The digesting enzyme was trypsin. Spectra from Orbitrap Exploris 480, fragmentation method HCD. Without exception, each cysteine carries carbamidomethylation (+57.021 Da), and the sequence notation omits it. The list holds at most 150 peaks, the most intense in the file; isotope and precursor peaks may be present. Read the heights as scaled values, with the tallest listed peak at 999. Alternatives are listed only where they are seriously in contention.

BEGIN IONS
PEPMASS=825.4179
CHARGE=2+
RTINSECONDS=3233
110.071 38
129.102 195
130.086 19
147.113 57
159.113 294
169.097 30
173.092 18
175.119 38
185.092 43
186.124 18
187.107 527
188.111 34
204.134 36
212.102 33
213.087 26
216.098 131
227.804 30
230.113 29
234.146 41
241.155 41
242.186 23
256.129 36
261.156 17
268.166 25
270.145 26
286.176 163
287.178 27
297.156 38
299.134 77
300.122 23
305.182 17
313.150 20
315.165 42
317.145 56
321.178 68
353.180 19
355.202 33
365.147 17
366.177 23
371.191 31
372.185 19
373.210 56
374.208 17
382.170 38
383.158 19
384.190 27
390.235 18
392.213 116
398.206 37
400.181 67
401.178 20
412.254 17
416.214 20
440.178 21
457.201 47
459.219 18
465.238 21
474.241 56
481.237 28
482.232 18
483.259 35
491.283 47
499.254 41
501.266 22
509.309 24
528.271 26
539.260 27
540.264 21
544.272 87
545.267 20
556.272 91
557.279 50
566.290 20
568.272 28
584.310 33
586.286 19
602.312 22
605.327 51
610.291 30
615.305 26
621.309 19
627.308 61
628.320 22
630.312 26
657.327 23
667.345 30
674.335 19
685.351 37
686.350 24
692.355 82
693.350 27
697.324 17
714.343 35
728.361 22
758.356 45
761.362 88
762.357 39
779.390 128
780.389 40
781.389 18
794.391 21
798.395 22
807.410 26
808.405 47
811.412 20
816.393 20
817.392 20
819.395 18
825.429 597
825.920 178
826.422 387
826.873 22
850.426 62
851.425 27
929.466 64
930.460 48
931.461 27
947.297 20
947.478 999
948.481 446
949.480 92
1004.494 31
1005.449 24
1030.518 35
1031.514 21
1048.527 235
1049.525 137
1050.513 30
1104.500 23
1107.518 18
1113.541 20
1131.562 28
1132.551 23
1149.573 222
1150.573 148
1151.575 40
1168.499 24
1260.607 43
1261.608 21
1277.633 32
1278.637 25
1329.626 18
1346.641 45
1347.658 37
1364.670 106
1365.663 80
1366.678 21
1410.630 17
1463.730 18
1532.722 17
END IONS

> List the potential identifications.
SVVSQTTPASSNVASSK
Confidence in the match: 99%

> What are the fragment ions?
129.10 y1-H2O | 130.09 y1-NH3 | 147.11 y1 | 159.11 a2 | 169.10 b2-H2O | 187.11 b2 | 188.11 b2 13C | 212.10 int QT-H2O | 216.10 int SQ | 230.11 int QT | 234.15 y2 | 256.13 int PAS | 268.17 b3-H2O | 270.15 int TPA | 286.18 b3 | 287.18 b3 13C | 297.16 int VSQ-H2O | 299.13 int SQT-H2O | 315.17 int VSQ | 317.15 int SQT | 321.18 y3 | 371.19 int TTPA | 372.19 int SNVA | 373.21 b4 | 374.21 y4-H2O | 392.21 y4 | 416.21 int VSQT | 457.20 int PASSN | 465.24 y10-H2O++ | 474.24 y10++ | 483.26 b5-H2O | 491.28 y5 | 501.27 b5 | 556.27 int PASSNV | 557.28 int PASSNV 13C | 566.29 y12-H2O++ | 584.31 b6-H2O | 602.31 b6 | 605.33 y6 | 630.31 y13-H2O++ | 685.35 b7-H2O | 686.35 b7-H2O 13C | 692.36 y7 | 779.39 y8 | 780.39 y8 13C | 781.39 y8 13C2 | 850.43 y9 | 851.43 y9 13C | 929.47 y10-H2O | 947.48 y10 | 948.48 y10 13C | 949.48 y10 13C2 | 1030.52 y11-H2O | 1031.51 y11-H2O 13C | 1048.53 y11 | 1049.53 y11 13C | 1131.56 y12-H2O | 1132.55 y12-NH3 | 1149.57 y12 | 1150.57 y12 13C | 1151.58 y12 13C2 | 1260.61 y13-NH3 | 1261.61 y13-NH3 13C | 1277.63 y13 | 1278.64 y13 13C | 1346.64 y14-H2O | 1364.67 y14 | 1365.66 y14 13C | 1366.68 y14 13C2 | 1463.73 y15

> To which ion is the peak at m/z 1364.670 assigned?
m/z 1364.670 is assigned as y14, that is, the last 14 residues (SQTTPASSNVASSK), charge 1+.

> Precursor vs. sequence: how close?
The theoretical value, m/z 825.4207, yields a relative error of -3.4 ppm.

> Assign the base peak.
mz=947.478; ion=y10; description=the last 10 residues (PASSNVASSK), charge 1+